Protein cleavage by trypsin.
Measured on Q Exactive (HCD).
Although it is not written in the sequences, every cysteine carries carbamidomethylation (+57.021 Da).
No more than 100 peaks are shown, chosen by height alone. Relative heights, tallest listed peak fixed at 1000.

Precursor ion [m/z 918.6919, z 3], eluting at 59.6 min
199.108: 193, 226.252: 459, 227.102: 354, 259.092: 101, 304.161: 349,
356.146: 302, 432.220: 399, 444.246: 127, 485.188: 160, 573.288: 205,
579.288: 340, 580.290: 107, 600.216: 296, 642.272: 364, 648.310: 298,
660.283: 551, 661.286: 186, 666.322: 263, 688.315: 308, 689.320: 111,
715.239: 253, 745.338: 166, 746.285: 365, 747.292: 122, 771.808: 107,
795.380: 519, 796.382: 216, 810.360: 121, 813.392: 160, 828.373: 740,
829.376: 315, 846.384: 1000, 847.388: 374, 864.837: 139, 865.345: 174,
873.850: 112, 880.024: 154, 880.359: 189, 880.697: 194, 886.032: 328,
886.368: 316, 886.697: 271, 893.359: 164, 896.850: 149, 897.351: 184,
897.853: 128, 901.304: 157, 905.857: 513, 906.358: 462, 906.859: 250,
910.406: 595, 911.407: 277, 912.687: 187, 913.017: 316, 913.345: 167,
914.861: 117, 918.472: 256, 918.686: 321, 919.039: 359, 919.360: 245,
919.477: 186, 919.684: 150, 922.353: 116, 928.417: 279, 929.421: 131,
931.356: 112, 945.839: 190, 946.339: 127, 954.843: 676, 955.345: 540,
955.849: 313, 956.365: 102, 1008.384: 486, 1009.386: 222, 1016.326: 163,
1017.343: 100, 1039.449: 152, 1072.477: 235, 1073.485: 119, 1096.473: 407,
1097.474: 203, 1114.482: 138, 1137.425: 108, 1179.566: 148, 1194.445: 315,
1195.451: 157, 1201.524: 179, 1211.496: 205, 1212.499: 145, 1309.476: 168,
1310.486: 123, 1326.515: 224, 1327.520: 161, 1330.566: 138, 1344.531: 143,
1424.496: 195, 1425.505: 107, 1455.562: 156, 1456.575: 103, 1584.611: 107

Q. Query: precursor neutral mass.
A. 2753.054 Da, which is the difference m/z − 1.00728 multiplied by 3.

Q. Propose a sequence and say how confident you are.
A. SVKEEDGTPEEEDDGEDFS(ph)FQER
Chance of being right: 99%
Next best: none in contention

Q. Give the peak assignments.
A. 846.384 b8, 828.373 b8-H2O, 954.843 y15^2+, 910.406 y7-H3PO4, 955.345 y15^2+ M+1, 795.380 y6-H3PO4, 905.857 y15-H3PO4^2+, 1008.384 y7, 906.358 y15-H3PO4^2+ M+1, 1096.473 y9-H3PO4, 432.220 y3, 847.388 b8 M+1, 746.285 y5, 227.102 int(PE), 304.161 y2, 579.288 y4, 886.032 p-H3PO4^3+, 918.686 p^3+, 913.017 p-H2O^3+ M+1, 886.368 p-H3PO4^3+ M+1, 829.376 b8-H2O M+1, 1194.445 y9, 955.849 y15^2+ M+2, 688.315 b6, 356.146 int(PEE), 648.310 y5-H3PO4, 600.216 int(PEEED), 911.407 y7-H3PO4 M+1, 886.697 p-H3PO4^3+ M+2, 715.239 int(PEEEDD), 906.859 y15-H3PO4^2+ M+2, 1072.477 b10, 1326.515 y11-H3PO4, 1009.386 y7 M+1, 796.382 y6-H3PO4 M+1, 1211.496 y10-H3PO4, 573.288 b5, 1097.474 y9-H3PO4 M+1, 1424.496 y11, 199.108 int(TP), 945.839 y15-H2O^2+, 912.687 p-H2O^3+, 1201.524 b11, 865.345 b16-H2O^2+ M+1, 1309.476 y10, 913.345 p-H2O^3+ M+2, 745.338 b7, 893.359 y6, 1327.520 y11-H3PO4 M+1, 485.188 int(PEEE), 1195.451 y9 M+1, 1455.562 y12-H3PO4, 1039.449 y8-H3PO4, 1212.499 y10-H3PO4 M+1, 864.837 b16-H2O^2+, 1330.566 b12, 946.339 y15-H2O^2+ M+1, 444.246 b4, 1310.486 y10 M+1, 747.292 y5 M+1, 1073.485 b10 M+1, 922.353 b17-H2O^2+, 873.850 b16^2+, 931.356 b17^2+, 689.320 b6 M+1, 1137.425 y8, 580.290 y4 M+1, 771.808 b14-H2O^2+, 1425.505 y11 M+1, 1584.611 y13-H3PO4, 1456.575 y12-H3PO4 M+1, 259.092 int(EE)

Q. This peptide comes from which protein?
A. Uncharacterized protein (C24_LOCUS8954, A0A5S9X1S9), residues 199 to 221 (not unique: other genes encoding it, 4).

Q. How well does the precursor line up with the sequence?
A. Since the calculated m/z is 918.6907, the error works out to +1.4 ppm.